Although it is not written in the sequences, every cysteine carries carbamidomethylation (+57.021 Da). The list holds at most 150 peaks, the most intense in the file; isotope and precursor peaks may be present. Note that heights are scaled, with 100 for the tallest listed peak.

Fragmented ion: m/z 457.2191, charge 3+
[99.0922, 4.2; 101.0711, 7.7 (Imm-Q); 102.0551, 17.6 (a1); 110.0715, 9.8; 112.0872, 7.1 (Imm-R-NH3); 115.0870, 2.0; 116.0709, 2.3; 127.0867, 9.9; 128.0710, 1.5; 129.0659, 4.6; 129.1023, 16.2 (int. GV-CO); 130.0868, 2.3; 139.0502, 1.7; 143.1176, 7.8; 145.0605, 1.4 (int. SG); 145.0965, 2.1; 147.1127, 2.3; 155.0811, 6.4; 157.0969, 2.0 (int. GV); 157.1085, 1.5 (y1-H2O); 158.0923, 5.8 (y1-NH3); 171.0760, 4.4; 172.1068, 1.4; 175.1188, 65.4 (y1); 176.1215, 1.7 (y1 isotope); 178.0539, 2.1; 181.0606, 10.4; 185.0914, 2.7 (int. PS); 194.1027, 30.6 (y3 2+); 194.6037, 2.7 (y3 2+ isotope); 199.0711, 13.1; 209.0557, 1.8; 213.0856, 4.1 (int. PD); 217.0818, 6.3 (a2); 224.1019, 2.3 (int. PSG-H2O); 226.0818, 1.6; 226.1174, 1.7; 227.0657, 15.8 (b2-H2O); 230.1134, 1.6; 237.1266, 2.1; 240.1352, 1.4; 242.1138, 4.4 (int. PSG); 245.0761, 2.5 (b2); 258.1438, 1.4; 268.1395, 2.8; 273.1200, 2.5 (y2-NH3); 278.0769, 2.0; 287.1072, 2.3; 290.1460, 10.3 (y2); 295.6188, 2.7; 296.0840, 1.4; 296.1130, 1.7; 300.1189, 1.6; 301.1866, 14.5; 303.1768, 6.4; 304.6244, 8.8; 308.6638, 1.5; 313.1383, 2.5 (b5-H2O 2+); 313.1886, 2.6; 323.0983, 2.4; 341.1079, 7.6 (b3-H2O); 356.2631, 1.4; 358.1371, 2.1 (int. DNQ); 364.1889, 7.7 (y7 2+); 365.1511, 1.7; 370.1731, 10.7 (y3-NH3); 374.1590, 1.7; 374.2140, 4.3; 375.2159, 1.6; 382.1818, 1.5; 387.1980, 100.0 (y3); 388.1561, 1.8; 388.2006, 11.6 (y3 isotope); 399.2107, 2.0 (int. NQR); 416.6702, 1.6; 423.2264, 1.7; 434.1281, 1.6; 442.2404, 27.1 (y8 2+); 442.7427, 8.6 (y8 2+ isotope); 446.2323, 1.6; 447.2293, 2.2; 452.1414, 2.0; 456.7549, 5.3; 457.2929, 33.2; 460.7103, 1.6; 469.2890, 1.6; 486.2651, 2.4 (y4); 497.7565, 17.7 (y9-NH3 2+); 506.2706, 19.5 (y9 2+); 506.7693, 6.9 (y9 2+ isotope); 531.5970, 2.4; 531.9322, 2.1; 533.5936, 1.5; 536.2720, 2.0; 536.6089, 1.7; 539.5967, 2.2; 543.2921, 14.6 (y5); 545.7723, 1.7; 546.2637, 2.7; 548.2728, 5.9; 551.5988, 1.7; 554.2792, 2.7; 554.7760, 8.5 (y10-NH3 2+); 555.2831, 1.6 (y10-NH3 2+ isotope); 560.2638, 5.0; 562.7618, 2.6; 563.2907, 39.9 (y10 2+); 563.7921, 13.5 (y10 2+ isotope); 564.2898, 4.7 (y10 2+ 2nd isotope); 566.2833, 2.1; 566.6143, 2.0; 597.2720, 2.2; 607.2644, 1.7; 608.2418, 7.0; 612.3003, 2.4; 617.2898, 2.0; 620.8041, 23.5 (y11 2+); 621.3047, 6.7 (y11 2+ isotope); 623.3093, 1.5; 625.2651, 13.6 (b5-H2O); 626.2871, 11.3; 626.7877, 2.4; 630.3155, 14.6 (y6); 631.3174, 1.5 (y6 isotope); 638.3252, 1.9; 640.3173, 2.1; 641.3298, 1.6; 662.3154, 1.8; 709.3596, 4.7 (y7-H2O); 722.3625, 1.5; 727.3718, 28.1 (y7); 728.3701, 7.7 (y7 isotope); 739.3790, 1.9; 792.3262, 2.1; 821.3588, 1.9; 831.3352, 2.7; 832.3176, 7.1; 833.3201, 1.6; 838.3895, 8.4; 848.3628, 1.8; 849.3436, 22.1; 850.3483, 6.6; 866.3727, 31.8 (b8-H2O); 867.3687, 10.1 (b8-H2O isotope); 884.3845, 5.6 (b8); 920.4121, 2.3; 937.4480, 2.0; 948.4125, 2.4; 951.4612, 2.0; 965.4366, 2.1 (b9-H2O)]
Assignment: EDNQRPSGVPDR
Assignment confidence: 99%
PTMs: none; Formula: C54H88N20O22; Calculated mass: 1368.6382 Da; Mass error: -2.0 ppm; Explained intensity: 65%; Measured neutral mass: 1368.635 Da; Residues whose order the peaks leave open: none

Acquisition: Source organism: Homo sapiens. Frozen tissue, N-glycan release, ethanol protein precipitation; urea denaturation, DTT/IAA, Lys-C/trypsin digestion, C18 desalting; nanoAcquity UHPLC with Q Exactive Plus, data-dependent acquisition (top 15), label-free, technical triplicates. Experimental condition: material: lung tissue; clinical group: lung adenocarcinoma tumor; method: nanoLC-MS/MS, Q Exactive Plus, data-dependent, label-free. Which fragmentation method? HCD.